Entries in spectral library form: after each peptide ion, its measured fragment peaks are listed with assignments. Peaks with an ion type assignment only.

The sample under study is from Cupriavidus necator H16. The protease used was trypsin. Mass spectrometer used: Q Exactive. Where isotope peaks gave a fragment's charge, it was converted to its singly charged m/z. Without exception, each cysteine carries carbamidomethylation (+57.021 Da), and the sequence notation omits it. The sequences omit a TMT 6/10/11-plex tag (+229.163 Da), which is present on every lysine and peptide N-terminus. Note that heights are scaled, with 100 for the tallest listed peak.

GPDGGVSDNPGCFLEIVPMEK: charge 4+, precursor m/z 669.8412
102.056 13 imm. E
104.054 6 imm. M
120.082 44 imm. F
133.044 5 imm. C(cam)
155.083 5 PG internal
169.135 5 VP-CO internal
197.130 4 VP internal
215.141 4 LE-CO internal
230.172 37 whole tag
243.135 8 LE internal
315.115 8 PGC internal
376.278 37 y1
390.206 4 FLE internal
499.275 10 b3
505.321 25 y2
613.317 20 b5
636.361 23 y3
684.392 4 a6
704.309 7 PGCFLE internal
712.386 13 b6
733.415 100 y4
914.444 13 b8
1028.489 31 b9
1165.537 11 b11-NH3
1182.562 9 b11
1325.566 5 b12-NH3
Chance of being right: 0.99

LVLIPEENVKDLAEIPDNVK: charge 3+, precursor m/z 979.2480
227.105 2 PE internal
230.171 58 whole tag
315.261 17 a1
327.131 3 PDN internal
343.256 39 b1
376.277 31 y1
414.330 6 a2
442.325 44 b2
470.191 3 PEEN internal
475.348 7 y2
527.415 6 a3
555.409 64 b3
589.389 27 y3
640.502 4 a4
668.493 50 b4
704.416 3 y4
801.469 48 y5
914.552 10 y6
1021.584 3 y14²⁺
1043.602 5 y7
1114.633 7 y8
1227.720 7 y9
1342.748 5 y10
1594.007 4 b10
1700.007 5 y11
1709.028 19 b11
1822.120 6 b12
1893.153 7 b13
1913.120 5 y13
1994.200 3 a14
2022.192 24 b14
2135.274 10 b15
2251.244 6 y16-NH3
2268.253 43 y16
2347.358 4 b17
2381.342 8 y17
2494.420 7 y18
2593.501 6 y19
2935.741 100 precursor
Chance of being right: 0.99